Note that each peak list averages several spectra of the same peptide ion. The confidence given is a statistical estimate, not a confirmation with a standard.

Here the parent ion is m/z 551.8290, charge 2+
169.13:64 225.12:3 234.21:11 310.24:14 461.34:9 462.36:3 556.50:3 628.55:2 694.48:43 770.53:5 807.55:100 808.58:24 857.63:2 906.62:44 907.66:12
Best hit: VPVLFAELSK
Chance of being right: 99%
Mods: none
Chemical formula: C53H87N11O14
Theoretical neutral mass: 1101.6434 Da
Intensity explained: 89%
Bonds covered: 5 of 9
Order not fixed by the main ion series: V1-P2, A6-L8, S9-K10
Peaks accounted for: 807.55 is y7, 169.13 is a2, 906.62 is y8, 694.48 is y6, 808.58 is y7 iso1, 907.66 is y8 iso1, 234.21 is y2, 556.50 is b5

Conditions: The origin of the sample is Zea mays. Tandem mass spectra were obtained by HCD. The fragment scans are low resolution (about ±0.5 m/z).